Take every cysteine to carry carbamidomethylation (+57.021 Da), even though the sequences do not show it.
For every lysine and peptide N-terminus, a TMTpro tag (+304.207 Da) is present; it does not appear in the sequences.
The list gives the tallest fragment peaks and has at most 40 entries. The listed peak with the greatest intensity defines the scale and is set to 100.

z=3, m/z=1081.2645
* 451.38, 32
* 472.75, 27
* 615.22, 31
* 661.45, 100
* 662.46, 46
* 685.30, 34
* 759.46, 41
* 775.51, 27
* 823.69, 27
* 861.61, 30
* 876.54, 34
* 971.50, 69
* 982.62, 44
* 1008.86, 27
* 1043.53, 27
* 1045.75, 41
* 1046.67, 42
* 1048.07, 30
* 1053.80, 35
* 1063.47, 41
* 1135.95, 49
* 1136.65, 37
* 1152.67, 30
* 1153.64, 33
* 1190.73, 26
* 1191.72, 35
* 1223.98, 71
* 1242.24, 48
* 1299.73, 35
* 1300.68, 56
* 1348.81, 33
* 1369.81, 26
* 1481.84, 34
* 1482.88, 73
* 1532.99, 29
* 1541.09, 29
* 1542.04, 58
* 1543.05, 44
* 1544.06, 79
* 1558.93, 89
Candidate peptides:
#1 EQSISLMSVGFLLEKPDEAVVWR - 60%
#2 other - 40%
Observed mass: 3240.772 Da
Assignments:
759.46,y6
971.50,y8
1532.99,y10
823.69,y11^2
1135.95,b15^2
1242.24,b17^2
1152.67,a8

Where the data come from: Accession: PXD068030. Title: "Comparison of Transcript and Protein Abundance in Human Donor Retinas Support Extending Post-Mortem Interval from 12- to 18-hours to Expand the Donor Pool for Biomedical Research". The biological source of the sample is Homo sapiens. Recorded for this sample: material: retina (macular punch inferior to fovea); mixed in multiplex: post-mortem interval 12 h and 18 h, 7 donors; fraction: high pH fraction 32% acetonitrile. Proteolysis: trypsin. Acquisition details: instrument Orbitrap Eclipse, fragmentation CID. Fragment masses are of low resolution, good to about 0.5 m/z.